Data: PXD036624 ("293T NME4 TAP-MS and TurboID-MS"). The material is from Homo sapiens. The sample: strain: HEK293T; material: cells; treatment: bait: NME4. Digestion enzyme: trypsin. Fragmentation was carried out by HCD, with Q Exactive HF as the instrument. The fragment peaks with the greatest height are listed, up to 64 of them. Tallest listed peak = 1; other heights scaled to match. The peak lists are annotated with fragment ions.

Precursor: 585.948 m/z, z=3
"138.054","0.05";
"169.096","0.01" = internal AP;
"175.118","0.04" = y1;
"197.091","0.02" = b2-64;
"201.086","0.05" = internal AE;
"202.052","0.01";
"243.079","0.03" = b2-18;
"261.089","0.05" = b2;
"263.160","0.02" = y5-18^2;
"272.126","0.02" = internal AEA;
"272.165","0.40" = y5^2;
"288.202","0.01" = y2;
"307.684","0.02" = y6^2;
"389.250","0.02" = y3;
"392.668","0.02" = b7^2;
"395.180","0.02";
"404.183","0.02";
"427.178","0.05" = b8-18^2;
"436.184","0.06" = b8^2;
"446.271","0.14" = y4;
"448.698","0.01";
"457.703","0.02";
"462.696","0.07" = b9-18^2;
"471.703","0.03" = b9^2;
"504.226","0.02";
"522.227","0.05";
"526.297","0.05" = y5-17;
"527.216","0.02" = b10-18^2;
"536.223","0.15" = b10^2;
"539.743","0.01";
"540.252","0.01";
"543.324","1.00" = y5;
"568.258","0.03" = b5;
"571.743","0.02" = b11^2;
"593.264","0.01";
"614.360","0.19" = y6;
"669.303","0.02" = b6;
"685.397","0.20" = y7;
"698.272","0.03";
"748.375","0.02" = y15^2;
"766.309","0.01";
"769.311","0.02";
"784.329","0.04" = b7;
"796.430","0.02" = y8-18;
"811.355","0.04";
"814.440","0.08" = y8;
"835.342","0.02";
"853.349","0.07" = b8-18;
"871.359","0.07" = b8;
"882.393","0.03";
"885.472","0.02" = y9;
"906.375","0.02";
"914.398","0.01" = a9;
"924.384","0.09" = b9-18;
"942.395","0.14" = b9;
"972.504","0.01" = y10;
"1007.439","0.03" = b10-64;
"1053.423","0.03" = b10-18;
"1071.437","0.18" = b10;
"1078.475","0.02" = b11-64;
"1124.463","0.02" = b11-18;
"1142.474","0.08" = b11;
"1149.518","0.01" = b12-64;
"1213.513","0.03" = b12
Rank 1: (+42.01)-AM(+15.99)IGHTDSAEAAPGTIR (prob. 0.90)
Elemental formula: C72H118N22O27S
Calculated mass: 1754.8257 Da
Matched intensity: 90%
Protein: Nucleoside diphosphate kinase, mitochondrial (NME4, O00746)
Residues: 122-138
Precursor neutral mass: 1754.822 Da